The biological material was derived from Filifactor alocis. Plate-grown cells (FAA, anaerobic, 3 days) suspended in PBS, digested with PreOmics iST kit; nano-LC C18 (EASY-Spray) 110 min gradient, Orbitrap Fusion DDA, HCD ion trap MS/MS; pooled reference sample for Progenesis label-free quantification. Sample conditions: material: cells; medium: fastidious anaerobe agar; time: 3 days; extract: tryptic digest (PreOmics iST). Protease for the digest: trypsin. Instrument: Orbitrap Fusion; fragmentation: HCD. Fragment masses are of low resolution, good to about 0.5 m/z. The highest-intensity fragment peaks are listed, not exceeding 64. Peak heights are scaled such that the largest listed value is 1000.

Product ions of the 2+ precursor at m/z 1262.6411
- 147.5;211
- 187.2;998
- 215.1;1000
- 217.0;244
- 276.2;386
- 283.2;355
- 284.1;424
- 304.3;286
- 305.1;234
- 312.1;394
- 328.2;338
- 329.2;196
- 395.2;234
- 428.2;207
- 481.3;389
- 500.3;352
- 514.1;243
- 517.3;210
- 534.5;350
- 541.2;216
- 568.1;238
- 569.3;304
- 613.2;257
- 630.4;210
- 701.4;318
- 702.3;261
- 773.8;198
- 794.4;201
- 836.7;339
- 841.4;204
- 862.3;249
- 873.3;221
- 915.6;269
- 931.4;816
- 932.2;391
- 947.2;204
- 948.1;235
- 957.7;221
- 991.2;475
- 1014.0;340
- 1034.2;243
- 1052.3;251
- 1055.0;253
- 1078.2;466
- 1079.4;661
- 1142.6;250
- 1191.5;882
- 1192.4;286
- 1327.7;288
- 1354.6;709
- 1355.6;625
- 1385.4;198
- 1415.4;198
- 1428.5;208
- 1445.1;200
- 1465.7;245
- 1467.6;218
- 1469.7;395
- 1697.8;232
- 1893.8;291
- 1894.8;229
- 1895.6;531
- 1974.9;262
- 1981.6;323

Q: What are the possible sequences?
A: TILSESPVDDIYLFDDALQLEK (firm, 99%)

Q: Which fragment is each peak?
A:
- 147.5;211 [?]
- 187.2;998 [a2]
- 215.1;1000 [b2]
- 217.0;244 [?]
- 276.2;386 [y2]
- 283.2;355 [?]
- 284.1;424 [?]
- 304.3;286 [?]
- 305.1;234 [?]
- 312.1;394 [?]
- 328.2;338 [b3]
- 329.2;196 [?]
- 395.2;234 [?]
- 428.2;207 [?]
- 481.3;389 [?]
- 500.3;352 [?]
- 514.1;243 [?]
- 517.3;210 [y4]
- 534.5;350 [?]
- 541.2;216 [?]
- 568.1;238 [?]
- 569.3;304 [?]
- 613.2;257 [b6-H2O]
- 630.4;210 [y5]
- 701.4;318 [y6]
- 702.3;261 [?]
- 773.8;198 [?]
- 794.4;201 [?]
- 836.7;339 [?]
- 841.4;204 [?]
- 862.3;249 [?]
- 873.3;221 [?]
- 915.6;269 [?]
- 931.4;816 [y8]
- 932.2;391 [y8 M+1]
- 947.2;204 [?]
- 948.1;235 [?]
- 957.7;221 [?]
- 991.2;475 [y17 2+]
- 1014.0;340 [?]
- 1034.2;243 [?]
- 1052.3;251 [?]
- 1055.0;253 [?]
- 1078.2;466 [?]
- 1079.4;661 [?]
- 1142.6;250 [?]
- 1191.5;882 [y10]
- 1192.4;286 [y10 M+1]
- 1327.7;288 [?]
- 1354.6;709 [y11]
- 1355.6;625 [y11 M+1]
- 1385.4;198 [?]
- 1415.4;198 [?]
- 1428.5;208 [?]
- 1445.1;200 [?]
- 1465.7;245 [?]
- 1467.6;218 [y12]
- 1469.7;395 [?]
- 1697.8;232 [y14]
- 1893.8;291 [y16]
- 1894.8;229 [?]
- 1895.6;531 [?]
- 1974.9;262 [?]
- 1981.6;323 [?]

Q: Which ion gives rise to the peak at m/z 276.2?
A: m/z 276.2 is due to y2, that is, the last 2 residues (EK), charge 1+.

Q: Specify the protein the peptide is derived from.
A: Phosphoribosylamine--glycine ligase (purD, D6GSD6), residues 475 to 496.